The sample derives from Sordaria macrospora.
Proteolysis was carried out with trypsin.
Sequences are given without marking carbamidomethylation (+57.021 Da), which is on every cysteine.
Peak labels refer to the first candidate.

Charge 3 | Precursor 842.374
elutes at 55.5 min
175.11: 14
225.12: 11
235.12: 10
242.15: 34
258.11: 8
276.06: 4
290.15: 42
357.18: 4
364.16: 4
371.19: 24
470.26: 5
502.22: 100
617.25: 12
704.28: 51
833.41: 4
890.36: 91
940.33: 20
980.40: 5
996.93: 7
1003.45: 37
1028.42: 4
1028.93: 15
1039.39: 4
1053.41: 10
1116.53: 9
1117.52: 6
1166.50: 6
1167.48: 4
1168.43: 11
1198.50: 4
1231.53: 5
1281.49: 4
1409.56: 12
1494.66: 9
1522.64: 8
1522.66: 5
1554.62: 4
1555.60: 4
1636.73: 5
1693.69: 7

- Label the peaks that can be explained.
  y2+ 290.15, y4+ 502.22, y5+ 617.25, y6+ 704.28, y7+ 890.36, y8+ 1003.45, y9+ 1116.53, y17++ 1028.42, b2+ 242.15, b3+ 371.19, b4+ 470.26, b7+ 833.41, b13+ 1522.66, b2-NH3+ 225.12, b20-NH3++ 1167.48, a13+ 1494.66, int. PH 235.12, int. QE 258.11, int. CD 276.06, int. QEV 357.18, int. PHE 364.16

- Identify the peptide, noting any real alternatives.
  1. IQEVPHEGPM[+15.9949]CDLLWSDPDDR | 99%

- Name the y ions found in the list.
  y2, y4, y5, y6, y7, y8, y9 and y17.